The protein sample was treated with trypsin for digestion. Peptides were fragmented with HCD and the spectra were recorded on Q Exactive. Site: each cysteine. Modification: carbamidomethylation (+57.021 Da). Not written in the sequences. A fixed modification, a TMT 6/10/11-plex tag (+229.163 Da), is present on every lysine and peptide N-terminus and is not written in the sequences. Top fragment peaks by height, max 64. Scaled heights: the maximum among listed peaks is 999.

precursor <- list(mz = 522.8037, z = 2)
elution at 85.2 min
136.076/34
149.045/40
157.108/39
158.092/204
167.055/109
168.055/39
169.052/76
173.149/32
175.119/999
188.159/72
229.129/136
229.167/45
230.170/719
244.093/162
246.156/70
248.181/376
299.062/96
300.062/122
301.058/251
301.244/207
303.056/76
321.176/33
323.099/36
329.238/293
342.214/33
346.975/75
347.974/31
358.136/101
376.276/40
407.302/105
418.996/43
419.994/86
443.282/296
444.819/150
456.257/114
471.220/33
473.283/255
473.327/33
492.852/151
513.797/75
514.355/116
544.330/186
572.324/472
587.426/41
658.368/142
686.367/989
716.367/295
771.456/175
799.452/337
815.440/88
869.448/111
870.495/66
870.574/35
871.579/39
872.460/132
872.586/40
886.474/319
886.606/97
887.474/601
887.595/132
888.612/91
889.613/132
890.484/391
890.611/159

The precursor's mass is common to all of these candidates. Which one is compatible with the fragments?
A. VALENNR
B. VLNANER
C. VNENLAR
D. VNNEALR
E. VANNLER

C = VNENLAR. Matched b and y fragment ions: 4 for A, 4 for B, 10 for C, 6 for D and 4 for E.

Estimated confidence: near certain
Interpreted peaks:
- 157.108: y1-H2O
- 158.092: y1-NH3
- 175.119: y1
- 229.129: y2-NH3
- 230.170: intact tag
- 244.093: NE internal
- 246.156: y2
- 301.244: a1
- 329.238: b1
- 342.214: y3-NH3
- 358.136: NEN internal
- 443.282: b2
- 456.257: y4-NH3
- 471.220: NENL internal
- 473.283: y4
- 513.797: precursor-H2O(2+)
- 544.330: a3
- 572.324: b3
- 658.368: a4
- 686.367: b4
- 716.367: y6
- 771.456: a5
- 799.452: b5
- 870.495: b6